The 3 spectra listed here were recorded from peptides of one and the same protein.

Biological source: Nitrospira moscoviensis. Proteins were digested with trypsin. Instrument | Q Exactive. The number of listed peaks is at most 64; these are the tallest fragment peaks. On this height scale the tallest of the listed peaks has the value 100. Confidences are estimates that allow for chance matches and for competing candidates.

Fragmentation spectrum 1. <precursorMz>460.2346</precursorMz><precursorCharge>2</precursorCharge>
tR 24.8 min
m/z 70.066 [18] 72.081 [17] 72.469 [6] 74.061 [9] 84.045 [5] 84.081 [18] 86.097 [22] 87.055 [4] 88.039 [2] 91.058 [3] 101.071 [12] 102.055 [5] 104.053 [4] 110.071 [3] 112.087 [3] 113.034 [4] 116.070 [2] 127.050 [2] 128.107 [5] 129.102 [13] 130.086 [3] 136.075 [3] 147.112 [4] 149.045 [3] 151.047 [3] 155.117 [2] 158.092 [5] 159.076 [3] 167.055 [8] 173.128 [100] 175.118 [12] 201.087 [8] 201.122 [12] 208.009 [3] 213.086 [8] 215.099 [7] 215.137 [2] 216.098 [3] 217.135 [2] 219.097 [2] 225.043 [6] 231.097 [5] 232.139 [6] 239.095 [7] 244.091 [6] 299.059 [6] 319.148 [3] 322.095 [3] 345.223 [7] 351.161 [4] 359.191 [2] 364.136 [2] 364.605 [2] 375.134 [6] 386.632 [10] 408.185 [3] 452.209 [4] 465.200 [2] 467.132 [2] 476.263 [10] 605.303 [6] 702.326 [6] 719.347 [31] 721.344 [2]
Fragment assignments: 175.118 (y(1)), 232.139 (y(2)), 345.223 (y(3)), 476.263 (y(4)), 605.303 (y(5)), 719.347 (y(6)), 201.122 (b(2)), 158.092 (y(1)-NH3), 702.326 (y(6)-NH3), 74.061 (a(1)), 173.128 (a(2)), 216.098 (int NE-CO), 244.091 (int NE), 375.134 (int NEM), 72.081 (imm(V)), 84.045 (imm(E-H2O)), 86.097 (imm(L/I)), 87.055 (imm(N)), 102.055 (imm(E)), 104.053 (imm(M)), 112.087 (imm(R-NH3))
Candidate: TVNEMIGR (99%)

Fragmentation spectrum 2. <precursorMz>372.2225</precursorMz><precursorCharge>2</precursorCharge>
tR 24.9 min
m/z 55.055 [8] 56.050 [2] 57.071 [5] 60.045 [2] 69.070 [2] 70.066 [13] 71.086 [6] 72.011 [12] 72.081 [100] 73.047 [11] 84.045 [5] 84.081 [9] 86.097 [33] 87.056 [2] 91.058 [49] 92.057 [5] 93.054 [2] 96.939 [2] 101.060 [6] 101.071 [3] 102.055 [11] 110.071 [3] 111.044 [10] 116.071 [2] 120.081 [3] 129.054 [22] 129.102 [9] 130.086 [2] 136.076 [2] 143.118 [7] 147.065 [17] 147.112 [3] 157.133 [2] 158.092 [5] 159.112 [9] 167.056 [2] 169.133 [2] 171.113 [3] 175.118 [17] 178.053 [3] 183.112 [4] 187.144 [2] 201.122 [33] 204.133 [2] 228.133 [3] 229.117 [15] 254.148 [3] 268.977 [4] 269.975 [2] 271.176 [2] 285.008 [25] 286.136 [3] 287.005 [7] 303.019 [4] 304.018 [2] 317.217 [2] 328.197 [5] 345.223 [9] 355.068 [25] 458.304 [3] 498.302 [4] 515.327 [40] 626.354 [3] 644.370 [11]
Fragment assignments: 175.118 (y(1)), 345.223 (y(3)), 458.304 (y(4)), 515.327 (y(5)), 644.370 (y(6)), 229.117 (b(2)), 286.136 (b(3)), 158.092 (y(1)-NH3), 271.176 (y(2)-NH3), 328.197 (y(3)-NH3), 498.302 (y(5)-NH3), 626.354 (y(6)-H2O), 201.122 (a(2)), 143.118 (int GI-CO), 171.113 (int GI), 228.133 (int GIG), 72.081 (imm(V)), 84.045 (imm(E-H2O)), 86.097 (imm(L/I)), 102.055 (imm(E))
Candidate: VEGIGIR (99%)

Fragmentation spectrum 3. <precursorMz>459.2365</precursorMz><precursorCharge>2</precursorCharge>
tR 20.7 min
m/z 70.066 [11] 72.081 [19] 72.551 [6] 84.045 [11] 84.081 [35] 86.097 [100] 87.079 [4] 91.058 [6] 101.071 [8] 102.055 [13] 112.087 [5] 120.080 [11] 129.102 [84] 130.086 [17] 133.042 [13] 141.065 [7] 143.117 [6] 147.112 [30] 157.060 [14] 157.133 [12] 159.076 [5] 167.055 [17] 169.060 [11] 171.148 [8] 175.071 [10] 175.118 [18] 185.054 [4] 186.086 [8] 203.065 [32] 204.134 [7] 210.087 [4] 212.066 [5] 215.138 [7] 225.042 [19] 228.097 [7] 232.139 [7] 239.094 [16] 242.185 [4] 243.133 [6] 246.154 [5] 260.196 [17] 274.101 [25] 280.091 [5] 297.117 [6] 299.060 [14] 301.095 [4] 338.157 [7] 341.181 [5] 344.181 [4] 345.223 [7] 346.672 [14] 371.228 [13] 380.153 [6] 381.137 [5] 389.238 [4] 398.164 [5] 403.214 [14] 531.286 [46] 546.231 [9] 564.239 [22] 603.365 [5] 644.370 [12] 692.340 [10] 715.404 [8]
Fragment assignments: 175.118 (y(1)), 246.154 (y(2)), 345.223 (y(3)), 531.286 (y(5)), 644.370 (y(6)), 715.404 (y(7)), 203.065 (b(2)), 274.101 (b(3)), 185.054 (b(2)-H2O), 175.071 (a(2)), 72.081 (imm(V)), 84.045 (imm(E-H2O)), 86.097 (imm(L/I)), 102.055 (imm(E)), 112.087 (imm(R-NH3))
Candidate: SDAIGEVAR (99%)

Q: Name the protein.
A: Glutamate synthase [NADPH] large chain (gltB, A0A0K2GHL8).